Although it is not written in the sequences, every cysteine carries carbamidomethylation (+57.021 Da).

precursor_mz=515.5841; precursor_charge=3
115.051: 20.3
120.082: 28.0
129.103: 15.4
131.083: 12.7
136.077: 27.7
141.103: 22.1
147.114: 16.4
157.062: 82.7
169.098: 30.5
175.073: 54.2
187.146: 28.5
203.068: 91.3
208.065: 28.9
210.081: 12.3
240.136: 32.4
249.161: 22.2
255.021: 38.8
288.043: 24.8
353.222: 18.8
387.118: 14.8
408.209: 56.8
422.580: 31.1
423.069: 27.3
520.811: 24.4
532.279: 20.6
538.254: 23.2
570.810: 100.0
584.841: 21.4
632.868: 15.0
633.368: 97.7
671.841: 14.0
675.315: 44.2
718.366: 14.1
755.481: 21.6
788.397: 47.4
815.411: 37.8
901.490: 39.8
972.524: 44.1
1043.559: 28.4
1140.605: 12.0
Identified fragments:
* 120.082 = Imm-F
* 129.103 = y(1)-H2O
* 141.103 = int(PA-CO)
* 147.114 = y(1)
* 169.098 = int(PA)
* 175.073 = a(2)
* 203.068 = b(2)
* 240.136 = int(PAA)
* 353.222 = int(PAAI)
* 387.118 = b(4)-H2O
* 538.254 = y(4)
* 570.810 = y(10)(2+)
* 671.841 = y(12)(2+)
* 675.315 = y(5)
* 788.397 = y(6)
* 901.490 = y(7)
* 972.524 = y(8)
* 1043.559 = y(9)
* 1140.605 = y(10)
Leading candidate: SDSDPAAIIHDFEK, probability 0.99
Mods: none | Chemical formula: C67H101N17O25 | Mass error: +9.7 ppm | Matched intensity: 50% | Bonds covered: 9 of 13 | Species: Homo sapiens

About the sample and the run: The material is from Homo sapiens. Peptide fragmentation: HCD.